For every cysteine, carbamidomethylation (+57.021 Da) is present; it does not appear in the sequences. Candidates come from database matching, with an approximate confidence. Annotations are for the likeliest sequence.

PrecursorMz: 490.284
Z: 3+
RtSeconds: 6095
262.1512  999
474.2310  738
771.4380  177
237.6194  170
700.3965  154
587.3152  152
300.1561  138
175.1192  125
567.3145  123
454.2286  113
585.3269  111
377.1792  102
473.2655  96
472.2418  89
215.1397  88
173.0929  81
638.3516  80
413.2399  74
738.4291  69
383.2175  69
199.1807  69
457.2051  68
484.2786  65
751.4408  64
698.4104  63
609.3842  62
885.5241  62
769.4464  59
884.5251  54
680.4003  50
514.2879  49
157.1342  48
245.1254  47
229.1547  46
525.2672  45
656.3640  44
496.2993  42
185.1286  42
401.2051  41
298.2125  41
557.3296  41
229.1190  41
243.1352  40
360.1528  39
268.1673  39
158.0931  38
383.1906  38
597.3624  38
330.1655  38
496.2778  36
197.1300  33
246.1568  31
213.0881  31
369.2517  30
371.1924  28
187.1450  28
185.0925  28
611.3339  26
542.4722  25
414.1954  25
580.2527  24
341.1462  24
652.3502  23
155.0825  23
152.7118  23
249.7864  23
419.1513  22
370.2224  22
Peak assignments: 155.0825 b2-H2O+, 157.1342 int. AI-CO, 158.0931 y1-NH3+, 173.0929 b2+, 175.1192 y1+, 185.0925 int. PD-CO, 185.1286 int. AI, 187.1450 int. TL-CO, 197.1300 int. TL-H2O, 213.0881 int. PD, 215.1397 int. TL, 229.1190 int. LD, 237.6194 y4++, 245.1254 y2-NH3+, 262.1512 y2+, 268.1673 b3-H2O+, 298.2125 int. AII, 300.1561 int. LDA, 330.1655 int. TLD, 360.1528 y3-NH3+, 369.2517 int. AIIA, 377.1792 y3+, 383.1906 b4-H2O+, 401.2051 b4+, 413.2399 int. LDAI, 454.2286 b5-H2O+, 457.2051 y4-NH3+, 472.2418 b5+, 474.2310 y4+, 484.2786 p-H2O+++, 557.3296 a6+, 567.3145 b6-H2O+, 585.3269 b6+, 587.3152 y5+, 680.4003 b7-H2O+, 698.4104 b7+, 700.3965 y6+, 751.4408 b8-H2O+, 769.4464 b8+, 771.4380 y7+, 884.5251 y8+
Likeliest peptide: ATLDAIIALIPDSR, 99%
Modifications: none; Formula: C65H113N17O21; Theoretical neutral mass: 1467.8297 Da; Explained intensity: 80%; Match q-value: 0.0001; Observed mass: 1467.830 Da

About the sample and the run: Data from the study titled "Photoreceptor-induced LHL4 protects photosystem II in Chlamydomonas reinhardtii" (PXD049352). The origin of the sample is Chlamydomonas reinhardtii. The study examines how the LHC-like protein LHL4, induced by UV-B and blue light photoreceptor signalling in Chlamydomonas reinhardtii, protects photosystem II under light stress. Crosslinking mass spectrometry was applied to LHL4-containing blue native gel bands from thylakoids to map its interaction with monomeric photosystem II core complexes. Protease used: trypsin. The instrument was Orbitrap Exploris 480.